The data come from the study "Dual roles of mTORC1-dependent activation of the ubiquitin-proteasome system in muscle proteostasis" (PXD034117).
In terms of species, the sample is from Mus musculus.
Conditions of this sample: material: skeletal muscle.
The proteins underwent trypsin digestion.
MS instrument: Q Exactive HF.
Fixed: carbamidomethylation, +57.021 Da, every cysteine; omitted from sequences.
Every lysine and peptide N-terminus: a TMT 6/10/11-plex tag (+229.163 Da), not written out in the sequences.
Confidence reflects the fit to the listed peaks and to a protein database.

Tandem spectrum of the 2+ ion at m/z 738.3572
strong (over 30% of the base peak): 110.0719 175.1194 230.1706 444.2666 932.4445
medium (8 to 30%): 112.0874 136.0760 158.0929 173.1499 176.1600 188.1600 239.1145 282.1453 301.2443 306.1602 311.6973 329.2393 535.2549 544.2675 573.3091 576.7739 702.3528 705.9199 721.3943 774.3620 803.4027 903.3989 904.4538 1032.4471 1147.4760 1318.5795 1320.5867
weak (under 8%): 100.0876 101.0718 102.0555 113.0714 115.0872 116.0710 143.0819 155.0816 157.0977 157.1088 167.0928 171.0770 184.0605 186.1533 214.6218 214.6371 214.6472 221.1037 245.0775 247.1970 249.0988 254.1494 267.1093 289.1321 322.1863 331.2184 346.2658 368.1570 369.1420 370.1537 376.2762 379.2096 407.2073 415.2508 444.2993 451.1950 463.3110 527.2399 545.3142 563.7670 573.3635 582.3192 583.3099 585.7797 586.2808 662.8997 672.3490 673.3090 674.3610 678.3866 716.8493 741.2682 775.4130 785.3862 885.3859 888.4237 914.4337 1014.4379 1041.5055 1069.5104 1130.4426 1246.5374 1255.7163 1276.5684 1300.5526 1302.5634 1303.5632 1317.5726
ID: VDEETEHTMR
Estimated probability: 99%
Share of listed intensity explained: 70%
From protein: Collagen alpha-1(XII) chain (Col12a1, Q60847)
Organism: Mus musculus
Observed mass: 1474.700 Da
Assigned peaks: 102.0555: immonium E; 110.0719: immonium H; 112.0874: immonium R-NH3; 157.1088: y1-H2O; 158.0929: y1-NH3; 175.1194: y1; 221.1037: internal-HT-H2O; 230.1706: intact tag; 239.1145: internal-HT; 245.0775: internal-DE; 249.0988: internal-EH-H2O; 267.1093: internal-EH; 289.1321: y2-NH3; 301.2443: a1; 306.1602: y2; 329.2393: b1; 368.1570: internal-TEH; 370.1537: internal-HTM; 407.2073: y3; 444.2666: b2; 527.2399: y4-NH3; 535.2549: b7++; 544.2675: y4; 545.3142: a3; 573.3091: b3; 576.7739: b8-H2O++; 585.7797: b8++; 586.2808: b8++ isotope; 673.3090: y5; 674.3610: a4; 702.3528: b4; 774.3620: y6; 785.3862: b5-H2O; 803.4027: b5; 885.3859: y7-H2O; 903.3989: y7; 904.4538: a6; 914.4337: b6-H2O; 932.4445: b6; 1014.4379: y8-H2O; 1032.4471: y8; 1041.5055: a7; 1069.5104: b7; 1130.4426: y9-NH3; 1147.4760: y9